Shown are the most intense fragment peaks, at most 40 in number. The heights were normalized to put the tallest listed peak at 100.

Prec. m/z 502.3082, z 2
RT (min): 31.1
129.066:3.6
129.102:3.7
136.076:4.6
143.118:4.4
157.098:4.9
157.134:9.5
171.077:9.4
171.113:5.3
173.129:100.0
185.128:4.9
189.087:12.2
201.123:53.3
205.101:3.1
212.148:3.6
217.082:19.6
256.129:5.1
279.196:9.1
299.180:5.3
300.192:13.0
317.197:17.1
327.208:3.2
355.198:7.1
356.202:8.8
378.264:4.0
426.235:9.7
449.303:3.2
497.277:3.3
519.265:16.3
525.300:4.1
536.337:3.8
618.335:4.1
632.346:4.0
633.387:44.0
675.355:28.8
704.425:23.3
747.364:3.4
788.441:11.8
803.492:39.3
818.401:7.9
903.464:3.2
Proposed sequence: TVVAPSAVAGK[Label:2H(4)]
Probability correct: 0.99
PTMs: a SILAC label on K11; Chemical formula: C44H74[2H]4N12O14; Monoisotopic mass: 1002.6012 Da; Precursor error: +0.7 ppm; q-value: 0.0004; Protein's organism: Homo sapiens; Precursor neutral mass: 1002.602 Da; Order not shown by the fragments: T1-V2, A9-K11
Fragment assignments:
| m/z | ion |
|---|---|
| 173.129 | a2 |
| 201.123 | b2 |
| 633.387 | y7 |
| 803.492 | y9 |
| 704.425 | y8 |
| 317.197 | y7(2+) |
| 300.192 | b3 |
| 426.235 | internal-PSAVA |
| 279.196 | y3 |
| 355.198 | internal-VAPS |
| 171.113 | internal-VA |
| 256.129 | internal-APS |
| 143.118 | internal-VA-CO |
| 378.264 | y4 |
| 536.337 | y6 |
| 129.066 | internal-AG |
| 449.303 | y5 |

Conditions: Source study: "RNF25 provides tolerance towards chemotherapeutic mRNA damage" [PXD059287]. Source species: Homo sapiens. Sample conditions: strain: HAP1; material: cells; dose: 5 µM; time: 4 hours; extract: diGly (ubiquitin remnant) peptide enrichment. Digestion protease: trypsin. Instrument: Q Exactive Plus, HCD.